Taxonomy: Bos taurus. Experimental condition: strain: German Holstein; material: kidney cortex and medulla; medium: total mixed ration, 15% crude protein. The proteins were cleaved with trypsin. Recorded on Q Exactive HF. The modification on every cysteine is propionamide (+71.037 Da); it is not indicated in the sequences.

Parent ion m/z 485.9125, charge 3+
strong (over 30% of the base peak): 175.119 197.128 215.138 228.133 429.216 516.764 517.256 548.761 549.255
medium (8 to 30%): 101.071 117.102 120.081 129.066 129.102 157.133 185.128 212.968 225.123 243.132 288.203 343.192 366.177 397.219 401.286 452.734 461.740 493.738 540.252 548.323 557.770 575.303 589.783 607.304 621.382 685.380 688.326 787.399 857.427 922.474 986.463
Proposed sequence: EIVQEGDHM(ox)IIR [firm, 99%]
Modified residues: oxidation on M9
Formula: C61H102N18O21S
Monoisotopic mass: 1454.7188 Da
Explained intensity: 62%
Cleavages seen: 9 of 11
Neutral mass: 1454.716 Da
Order taken from the database: E1-I2, G6-D7
Fragment ions: immonium Q (101.071), y1 (175.119), a2 (215.138), b2-H2O (225.123), internal VQ (228.133), b2 (243.132), y2 (288.203), y5++ (343.192), y7-CH4SO++ (397.219), y3 (401.286), y7++ (429.216), y8-CH4SO++ (461.740), y8++ (493.738), y4 (548.323), y9-H2O++ (548.761), y9-NH3++ (549.255), y9++ (557.770), y10-CH4SO++ (575.303), y10++ (607.304), y5-CH4SO (621.382), y5 (685.380), y7 (857.427), y8-CH4SO (922.474), y8 (986.463)